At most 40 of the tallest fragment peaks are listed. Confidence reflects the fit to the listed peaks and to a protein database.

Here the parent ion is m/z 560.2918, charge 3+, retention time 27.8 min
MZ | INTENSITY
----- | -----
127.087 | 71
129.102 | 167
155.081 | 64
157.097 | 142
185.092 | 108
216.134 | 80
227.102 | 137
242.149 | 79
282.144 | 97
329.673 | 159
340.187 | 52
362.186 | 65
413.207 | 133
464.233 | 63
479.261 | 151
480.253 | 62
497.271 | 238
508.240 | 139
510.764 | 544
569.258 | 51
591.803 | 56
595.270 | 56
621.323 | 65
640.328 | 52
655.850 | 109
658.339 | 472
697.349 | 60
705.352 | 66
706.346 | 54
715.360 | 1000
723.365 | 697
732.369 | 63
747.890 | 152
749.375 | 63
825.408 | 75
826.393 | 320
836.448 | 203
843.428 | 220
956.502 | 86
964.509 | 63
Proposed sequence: KSPPSPELQGPPSTEK
ID confidence: high, 99%
Modified residues: none
Explained intensity: 80%
Cleavages seen: 8 of 15
Protein match: Bcl-2-like protein 12 (BCL2L12, Q9HB09)
Residues: 107-122
Identified fragments: 464.233 = y4 | 658.339 = y6 | 329.673 = y6++ | 715.360 = y7 | 956.502 = y9 | 591.803 = y11++ | 732.369 = y14++ | 216.134 = b2 | 157.097 = b3++ | 497.271 = b5 | 723.365 = b7 | 362.186 = b7++ | 836.448 = b8 | 964.509 = b9 | 129.102 = y1-H2O | 640.328 = y6-H2O | 697.349 = y7-H2O | 825.408 = y8-H2O | 826.393 = y8-NH3 | 413.207 = y8-H2O++ | 479.261 = b5-H2O | 705.352 = b7-H2O | 127.087 = internal GP-CO | 155.081 = internal GP | 185.092 = internal SP | 227.102 = internal PE | 242.149 = internal LQ | 282.144 = internal SPP | 340.187 = internal PEL | 508.240 = internal PPSPE | 621.323 = internal PPSPEL

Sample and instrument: Sample organism: Homo sapiens. The peptide ions were fragmented by HCD.